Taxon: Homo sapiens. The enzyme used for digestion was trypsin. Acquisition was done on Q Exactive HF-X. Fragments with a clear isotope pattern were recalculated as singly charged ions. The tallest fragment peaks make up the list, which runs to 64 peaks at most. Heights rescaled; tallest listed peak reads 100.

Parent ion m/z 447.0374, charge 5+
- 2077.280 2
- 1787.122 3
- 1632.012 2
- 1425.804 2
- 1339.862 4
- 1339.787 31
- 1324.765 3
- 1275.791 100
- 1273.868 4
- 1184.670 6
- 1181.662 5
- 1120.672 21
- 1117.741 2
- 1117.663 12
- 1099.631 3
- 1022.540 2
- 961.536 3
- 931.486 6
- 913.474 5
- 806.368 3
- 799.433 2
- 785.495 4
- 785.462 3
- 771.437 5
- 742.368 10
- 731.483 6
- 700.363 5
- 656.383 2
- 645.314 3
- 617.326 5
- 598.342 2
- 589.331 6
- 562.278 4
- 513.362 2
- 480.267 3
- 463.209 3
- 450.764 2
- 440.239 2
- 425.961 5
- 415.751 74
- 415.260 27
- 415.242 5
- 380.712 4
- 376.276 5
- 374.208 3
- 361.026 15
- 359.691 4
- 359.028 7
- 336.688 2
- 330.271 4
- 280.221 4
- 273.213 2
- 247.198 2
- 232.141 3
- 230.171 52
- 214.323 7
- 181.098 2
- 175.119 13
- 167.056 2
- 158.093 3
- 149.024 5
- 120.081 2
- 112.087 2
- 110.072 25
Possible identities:
1. [TMT6plex]-YSHTVNHK[TMT6plex]PM[Oxidation]VC[Carbamidomethyl]QR (99%)
Modified residues: a TMT 6/10/11-plex tag on the N-terminus, a TMT 6/10/11-plex tag on K8, oxidation on M10 and carbamidomethylation on C12; Elemental formula: C90[13C]8H157N27[15N]2O26S2; Matched intensity: 28%; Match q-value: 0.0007; Protein: UPF0461 protein C5orf24 (C5orf24, Q7Z6I8); Taxon: Homo sapiens; Residues whose order the peaks leave open: Y1-S2, V5-N6, H7-K8, P9-M10, C12-Q13
What each peak is: 110.072 (imm H), 112.087 (imm R-NH3), 158.093 (y1-NH3), 175.119 (y1), 230.171 (intact tag), 359.691 (b4^2), 463.209 (y3), 480.267 (b2), 562.278 (y4), 589.331 (a3), 617.326 (b3), 645.314 (y5-CH4SO), 700.363 (b4-H2O), 742.368 (y6-CH4SO), 799.433 (b5-H2O), 806.368 (y6), 913.474 (b6-H2O), 931.486 (b6), 1099.631 (y7-CH4SO), 1425.804 (b8)